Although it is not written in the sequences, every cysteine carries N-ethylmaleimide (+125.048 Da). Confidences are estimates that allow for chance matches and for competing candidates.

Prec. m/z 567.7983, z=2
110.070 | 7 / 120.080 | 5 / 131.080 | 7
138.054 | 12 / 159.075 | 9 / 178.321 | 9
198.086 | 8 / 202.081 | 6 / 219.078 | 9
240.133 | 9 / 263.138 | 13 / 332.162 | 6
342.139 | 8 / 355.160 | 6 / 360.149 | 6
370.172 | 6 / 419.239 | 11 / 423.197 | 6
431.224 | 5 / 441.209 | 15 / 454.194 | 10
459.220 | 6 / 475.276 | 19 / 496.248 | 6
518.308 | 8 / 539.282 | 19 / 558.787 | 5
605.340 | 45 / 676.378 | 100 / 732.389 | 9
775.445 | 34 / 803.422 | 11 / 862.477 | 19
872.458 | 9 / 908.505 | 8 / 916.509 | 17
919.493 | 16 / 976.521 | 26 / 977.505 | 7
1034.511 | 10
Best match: ASGGSVASVRPF
Confidence in the match: very high
Modified residues: none
Calculated monoisotopic mass: 1133.5829 Da
Explained intensity: 66%
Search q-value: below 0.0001
Source protein: BY PROTMAP: gi|472587293|gb|EMS24792.1| Rho guanyl-nucleotide exchange factor [Rhodosporidium toruloides NP11] gi|647401220|emb|CDR47302.1| RHTO0S14e01948g1_1 [Rhodosporidium toruloides] (FGENESH: predicted gene_2.580, A0A0K3CAI0)
Location: 228-239
Species: Rhodotorula toruloides
Precursor neutral mass: 1133.582 Da
Peptide ends: one end was not made by the enzyme
Residues the ladder does not order: A1-S2, P11-F12
What each peak is:
110.070 | 7 ? / 120.080 | 5 imm. F / 131.080 | 7 a2
138.054 | 12 ? / 159.075 | 9 b2 / 178.321 | 9 ?
198.086 | 8 b3-H2O / 202.081 | 6 int. SGG / 219.078 | 9 ?
240.133 | 9 ? / 263.138 | 13 y2 / 332.162 | 6 ?
342.139 | 8 b5-H2O / 355.160 | 6 ? / 360.149 | 6 b5
370.172 | 6 ? / 419.239 | 11 y3 / 423.197 | 6 ?
431.224 | 5 a6 / 441.209 | 15 b6-H2O / 454.194 | 10 ?
459.220 | 6 b6 / 475.276 | 19 ? / 496.248 | 6 ?
518.308 | 8 y4 / 539.282 | 19 ? / 558.787 | 5 p-H2O^2+
605.340 | 45 y5 / 676.378 | 100 y6 / 732.389 | 9 ?
775.445 | 34 y7 / 803.422 | 11 ? / 862.477 | 19 y8
872.458 | 9 b10 / 908.505 | 8 ? / 916.509 | 17 ?
919.493 | 16 y9 / 976.521 | 26 y10 / 977.505 | 7 ?
1034.511 | 10 ?

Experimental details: Species listed for the study: Yarrowia lipolytica and Rhodotorula toruloides. Sample details: strain: IFO0880; material: cells; method: label-free data-dependent acquisition, Orbitrap Fusion Lumos. Protein cleavage by trypsin. Peptide fragmentation: HCD.